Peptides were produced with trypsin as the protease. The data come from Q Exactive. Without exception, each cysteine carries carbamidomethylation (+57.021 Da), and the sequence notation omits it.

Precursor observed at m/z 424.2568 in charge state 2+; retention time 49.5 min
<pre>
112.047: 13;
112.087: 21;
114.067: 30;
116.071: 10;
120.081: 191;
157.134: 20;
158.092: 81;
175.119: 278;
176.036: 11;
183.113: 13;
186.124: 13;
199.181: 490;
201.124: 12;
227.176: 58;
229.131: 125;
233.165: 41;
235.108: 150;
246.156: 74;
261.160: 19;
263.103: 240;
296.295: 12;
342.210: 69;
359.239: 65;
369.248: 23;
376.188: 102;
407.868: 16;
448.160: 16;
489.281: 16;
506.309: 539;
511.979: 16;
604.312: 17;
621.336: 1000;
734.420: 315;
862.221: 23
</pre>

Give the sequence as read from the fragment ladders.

Neutral precursor mass: 846.499 Da, from m/z 424.2568 at charge 2+.

y series, C-terminal residue first, counted from water plus a proton (19.018):
y1 175.119: +156.101 = R
y2 246.156: +71.037 = A
y3 359.239: +113.083 = L/I
y4 506.309: +147.070 = F
y5 621.336: +115.027 = D
y6 734.420: +113.084 = L/I
Going from the last y ion to the whole peptide (MH+): 113.09 = L/I

LLDFIAR matches; calculated mass 846.496 Da. The masses do not tell L from I, so that choice is not read from the ladders.

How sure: 0.98
Fragment annotation: 112.09 imm. R-NH3 | 120.08 imm. F | 158.09 y1-NH3 | 175.12 y1 | 199.18 a2 | 227.18 b2 | 229.13 y2-NH3 | 233.17 internal FI-CO | 235.11 internal DF-CO | 246.16 y2 | 261.16 internal FI | 263.10 internal DF | 342.21 y3-NH3 | 359.24 y3 | 376.19 internal LDF | 489.28 y4-NH3 | 506.31 y4 | 604.31 y5-NH3 | 621.34 y5 | 734.42 y6